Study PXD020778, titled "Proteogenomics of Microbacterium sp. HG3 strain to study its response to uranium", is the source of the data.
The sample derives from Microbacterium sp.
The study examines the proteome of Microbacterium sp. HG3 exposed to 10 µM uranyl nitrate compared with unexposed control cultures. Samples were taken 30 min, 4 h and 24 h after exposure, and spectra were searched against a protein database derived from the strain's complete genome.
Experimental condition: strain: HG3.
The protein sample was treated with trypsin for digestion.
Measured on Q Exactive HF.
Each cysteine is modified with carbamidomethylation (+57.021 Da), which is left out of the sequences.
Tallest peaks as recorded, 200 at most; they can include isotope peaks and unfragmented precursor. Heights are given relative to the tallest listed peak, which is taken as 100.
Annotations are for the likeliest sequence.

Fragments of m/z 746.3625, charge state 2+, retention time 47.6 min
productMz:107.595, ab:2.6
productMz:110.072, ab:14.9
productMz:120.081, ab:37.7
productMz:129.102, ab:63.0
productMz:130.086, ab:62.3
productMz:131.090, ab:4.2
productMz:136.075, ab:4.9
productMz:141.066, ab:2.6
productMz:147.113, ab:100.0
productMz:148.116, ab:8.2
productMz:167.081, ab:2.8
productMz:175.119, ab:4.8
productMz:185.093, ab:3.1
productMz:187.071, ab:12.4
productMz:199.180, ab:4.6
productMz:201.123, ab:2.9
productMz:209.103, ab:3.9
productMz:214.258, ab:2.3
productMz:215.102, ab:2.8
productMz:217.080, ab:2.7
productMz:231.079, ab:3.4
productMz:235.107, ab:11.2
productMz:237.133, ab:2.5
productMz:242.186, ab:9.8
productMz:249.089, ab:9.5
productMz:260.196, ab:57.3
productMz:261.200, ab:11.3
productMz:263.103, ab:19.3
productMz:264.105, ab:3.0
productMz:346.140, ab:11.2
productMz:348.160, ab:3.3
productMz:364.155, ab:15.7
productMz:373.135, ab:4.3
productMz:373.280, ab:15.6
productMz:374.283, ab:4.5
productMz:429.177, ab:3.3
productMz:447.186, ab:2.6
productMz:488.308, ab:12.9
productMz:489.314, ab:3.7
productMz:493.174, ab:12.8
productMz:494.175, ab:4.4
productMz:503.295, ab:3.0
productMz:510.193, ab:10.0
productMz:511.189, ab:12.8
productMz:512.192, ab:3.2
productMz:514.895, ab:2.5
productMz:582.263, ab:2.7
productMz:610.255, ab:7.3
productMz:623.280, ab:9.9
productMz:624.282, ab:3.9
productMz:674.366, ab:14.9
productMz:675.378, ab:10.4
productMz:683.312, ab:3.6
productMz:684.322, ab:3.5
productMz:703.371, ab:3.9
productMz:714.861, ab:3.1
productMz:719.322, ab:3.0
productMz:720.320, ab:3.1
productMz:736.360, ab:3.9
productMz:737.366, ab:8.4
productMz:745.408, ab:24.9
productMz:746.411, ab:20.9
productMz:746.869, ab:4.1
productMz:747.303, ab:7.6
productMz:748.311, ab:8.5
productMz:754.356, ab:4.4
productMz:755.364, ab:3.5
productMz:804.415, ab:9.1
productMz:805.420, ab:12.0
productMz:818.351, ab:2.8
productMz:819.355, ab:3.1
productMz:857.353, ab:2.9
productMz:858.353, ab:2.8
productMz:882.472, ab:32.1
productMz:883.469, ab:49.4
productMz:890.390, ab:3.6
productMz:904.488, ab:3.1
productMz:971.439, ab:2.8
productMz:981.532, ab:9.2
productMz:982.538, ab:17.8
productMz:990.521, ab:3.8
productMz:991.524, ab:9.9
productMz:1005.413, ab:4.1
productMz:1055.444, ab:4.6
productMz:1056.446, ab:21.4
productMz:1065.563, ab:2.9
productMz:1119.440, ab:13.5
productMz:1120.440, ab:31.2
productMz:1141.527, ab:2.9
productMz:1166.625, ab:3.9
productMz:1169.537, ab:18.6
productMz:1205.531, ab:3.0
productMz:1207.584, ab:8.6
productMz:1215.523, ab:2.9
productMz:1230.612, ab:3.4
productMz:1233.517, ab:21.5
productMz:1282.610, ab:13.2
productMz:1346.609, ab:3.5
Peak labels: y1+ at 147.11, y2+ at 260.20, y3+ at 373.28, y4+ at 488.31, y6+ at 674.37, y8+ at 882.47, y9+ at 981.53, b2+ at 263.10, b3+ at 364.16, b4+ at 511.19, b5+ at 610.26, b7+ at 818.35, b10+ at 1119.44, y1-H2O+ at 129.10, y1-NH3+ at 130.09, y2-H2O+ at 242.19, b3-H2O+ at 346.14, b4-CH4SO+ at 447.19, b4-H2O+ at 493.17, b6-CH4SO+ at 683.31, b7-CH4SO+ at 754.36, b10-CH4SO+ at 1055.44, a2+ at 235.11, a5+ at 582.26, internal AD at 187.07, internal HA at 209.10, internal DT at 217.08, internal TM[+15.9949]-H2O at 231.08, internal VH at 237.13, internal TM[+15.9949] at 249.09, internal TM[+15.9949]V at 348.16, internal AADD at 373.14, imm. H at 110.07, imm. F at 120.08, y1-NH3+ isotope at 131.09, y1+ isotope at 148.12, y2+ isotope at 261.20, b2+ isotope at 264.11, y3+ isotope at 374.28, y4+ isotope at 489.31, b4-H2O+ isotope at 494.18, b4+ isotope at 512.19, b7-CH4SO+ isotope at 755.36
Best candidate: FDTM[+15.9949]VHAADDILK
Posterior probability: 99%
Mass error: +2.0 ppm | Order not shown by the fragments: F1-D2, H6-A7, A8-D9